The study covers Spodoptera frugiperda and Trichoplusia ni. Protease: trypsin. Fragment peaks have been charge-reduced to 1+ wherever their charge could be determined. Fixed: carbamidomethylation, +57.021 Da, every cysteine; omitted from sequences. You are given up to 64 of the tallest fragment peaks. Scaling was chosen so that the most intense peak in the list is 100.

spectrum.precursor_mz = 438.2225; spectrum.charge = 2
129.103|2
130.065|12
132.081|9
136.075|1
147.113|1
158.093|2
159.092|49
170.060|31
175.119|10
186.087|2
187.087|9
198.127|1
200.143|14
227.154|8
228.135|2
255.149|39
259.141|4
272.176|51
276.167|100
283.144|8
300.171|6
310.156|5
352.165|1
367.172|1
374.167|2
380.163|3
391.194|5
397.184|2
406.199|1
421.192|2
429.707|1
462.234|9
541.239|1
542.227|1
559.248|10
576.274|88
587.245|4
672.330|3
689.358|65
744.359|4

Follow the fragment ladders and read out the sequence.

The 2+ precursor at m/z 438.2225 corresponds to a neutral mass of 874.430 Da.

With water plus a proton (19.018) as the starting point, the y ladder from the C-terminus reads:
y1 175.119: +156.101 = R
y2 276.167: +101.048 = T
y3 391.194: +115.027 = D
y4 462.234: +71.040 = A
y5 576.274: +114.040 = N
y6 689.358: +113.084 = L/I
Subtracting the last y ion from MH+: 186.08 = W

matched_peptide = WLNADTR; calculated_mass = 874.430 Da. Caveat: nothing in these steps tells L from I.

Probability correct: 99%
Fragment ions:
- y_1-NH3, 158.093
- immonium W, 159.092
- y_1, 175.119
- int(NA), 186.087
- int(LN), 228.135
- y_2-NH3, 259.141
- a_2, 272.176
- y_2, 276.167
- b_2, 300.171
- y_3-NH3, 374.167
- y_3, 391.194
- b_3-NH3, 397.184
- p-NH3++, 429.707
- y_4, 462.234
- y_5-NH3, 559.248
- y_5, 576.274
- y_6-NH3, 672.330
- y_6, 689.358